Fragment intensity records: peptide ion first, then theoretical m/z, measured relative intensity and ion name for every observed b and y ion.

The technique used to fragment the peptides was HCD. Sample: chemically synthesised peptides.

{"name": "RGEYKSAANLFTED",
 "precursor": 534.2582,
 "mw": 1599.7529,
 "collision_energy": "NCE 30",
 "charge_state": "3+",
 "data": [[134.045, 100, "y1"], [263.087, 14, "y2"], [364.135, 8, "y3"], [432.222, 6, "b8++"], [489.244, 34, "b9++"], [545.786, 52, "b10++"], [619.320, 24, "b11++"], [669.844, 13, "b12++"], [863.437, 7, "b8"], [1090.564, 4, "b10"]]}

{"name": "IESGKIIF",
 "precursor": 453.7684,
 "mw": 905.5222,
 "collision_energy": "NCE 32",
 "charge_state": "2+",
 "data": [[166.086, 91, "y1"], [243.134, 85, "b2"], [279.170, 12, "y2"], [330.166, 4, "b3"], [371.229, 5, "b7++"], [515.282, 100, "b5"], [520.349, 4, "y4"], [577.371, 8, "y5"], [628.366, 81, "b6"], [664.403, 46, "y6"], [741.451, 9, "b7"], [793.445, 25, "y7"]]}

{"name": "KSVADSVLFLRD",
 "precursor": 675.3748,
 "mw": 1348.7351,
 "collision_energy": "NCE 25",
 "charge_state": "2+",
 "data": [[608.856, 50, "b11++"], [849.483, 50, "y7"], [964.510, 50, "y8"], [1035.547, 100, "y9"], [1221.647, 100, "y11"]]}

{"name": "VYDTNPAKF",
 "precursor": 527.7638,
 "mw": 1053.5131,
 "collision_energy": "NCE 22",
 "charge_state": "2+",
 "data": [[166.086, 21, "y1"], [263.139, 42, "b2"], [294.181, 9, "y2"], [378.166, 11, "b3"], [445.224, 5, "b8++"], [462.271, 20, "y4"], [478.230, 7, "y8++"], [479.214, 4, "b4"], [576.314, 6, "y5"], [593.257, 9, "b5"], [677.362, 15, "y6"], [761.346, 11, "b7"], [792.389, 100, "y7"], [889.441, 8, "b8"], [955.452, 30, "y8"]]}

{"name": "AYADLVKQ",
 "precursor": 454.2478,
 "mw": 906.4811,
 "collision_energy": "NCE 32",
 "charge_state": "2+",
 "data": [[147.076, 23, "y1"], [235.108, 56, "b2"], [275.171, 100, "y2"], [306.145, 5, "b3"], [374.240, 19, "y3"], [421.172, 8, "b4"], [487.324, 14, "y4"], [534.256, 3, "b5"], [602.351, 32, "y5"], [673.388, 65, "y6"], [836.451, 6, "y7"]]}

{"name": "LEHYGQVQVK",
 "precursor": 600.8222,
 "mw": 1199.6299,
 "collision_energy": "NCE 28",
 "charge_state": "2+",
 "data": [[147.113, 8, "y1"], [243.134, 4, "b2"], [246.181, 7, "y2"], [374.240, 4, "y3"], [380.193, 22, "b3"], [414.206, 1, "b7++"], [473.308, 3, "y4"], [478.235, 4, "b8++"], [479.759, 100, "y8++"], [543.256, 6, "b4"], [544.280, 12, "y9++"], [658.388, 26, "y6"], [728.336, 4, "b6"], [821.452, 31, "y7"], [827.405, 6, "b7"], [955.463, 8, "b8"], [958.510, 10, "y8"], [1054.532, 5, "b9"]]}

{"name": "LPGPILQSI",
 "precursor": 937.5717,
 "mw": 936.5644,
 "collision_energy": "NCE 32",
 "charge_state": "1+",
 "data": [[132.102, 3, "y1"], [211.144, 24, "b2"], [219.134, 2, "y2"], [268.166, 32, "b3"], [347.193, 8, "y3"], [365.218, 86, "b4"], [460.277, 12, "y4"], [478.302, 100, "b5"], [591.386, 25, "b6"], [670.413, 16, "y6"], [719.445, 21, "b7"], [727.435, 8, "y7"], [806.477, 10, "b8"], [824.488, 60, "y8"]]}

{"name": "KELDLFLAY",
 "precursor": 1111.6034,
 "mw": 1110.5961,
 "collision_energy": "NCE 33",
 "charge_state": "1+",
 "data": [[258.145, 19, "b2"], [371.229, 56, "b3"], [486.256, 78, "b4"], [599.340, 76, "b5"], [746.408, 100, "b6"], [859.492, 94, "b7"], [930.529, 71, "b8"]]}